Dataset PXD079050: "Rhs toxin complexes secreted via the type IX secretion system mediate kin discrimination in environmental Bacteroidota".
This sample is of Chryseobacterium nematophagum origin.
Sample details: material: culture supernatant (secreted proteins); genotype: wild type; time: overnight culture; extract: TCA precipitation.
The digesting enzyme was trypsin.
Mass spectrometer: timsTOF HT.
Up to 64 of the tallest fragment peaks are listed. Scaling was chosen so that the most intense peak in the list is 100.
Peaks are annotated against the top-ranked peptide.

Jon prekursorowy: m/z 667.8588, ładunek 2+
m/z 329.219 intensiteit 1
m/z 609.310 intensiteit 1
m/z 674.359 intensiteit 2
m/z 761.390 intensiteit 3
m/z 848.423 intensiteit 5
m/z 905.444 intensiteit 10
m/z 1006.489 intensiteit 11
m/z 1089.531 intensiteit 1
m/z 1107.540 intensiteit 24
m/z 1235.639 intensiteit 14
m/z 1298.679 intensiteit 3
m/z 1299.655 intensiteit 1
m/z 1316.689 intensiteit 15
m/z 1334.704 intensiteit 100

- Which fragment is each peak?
  1334.704 p, 1107.540 y11, 1235.639 y12, 1006.489 y10, 905.444 y9, 848.423 y8, 761.390 y7, 674.359 y6, 1089.531 y11-H2O, 329.219 b3, 609.310 y12-H2O^2+

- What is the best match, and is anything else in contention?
  VKTTGSSNNVATR (near certain, 99%)

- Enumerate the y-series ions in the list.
  y6, y7, y8, y9, y10, y11 and y12.

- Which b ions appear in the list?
  b3.

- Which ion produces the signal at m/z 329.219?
  The peak at m/z 329.219 is assigned to b3, which represents the first 3 residues (VKT), charge 1+.

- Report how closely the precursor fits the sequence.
  Compared with the calculated m/z (667.8548), the error amounts to +6.0 ppm.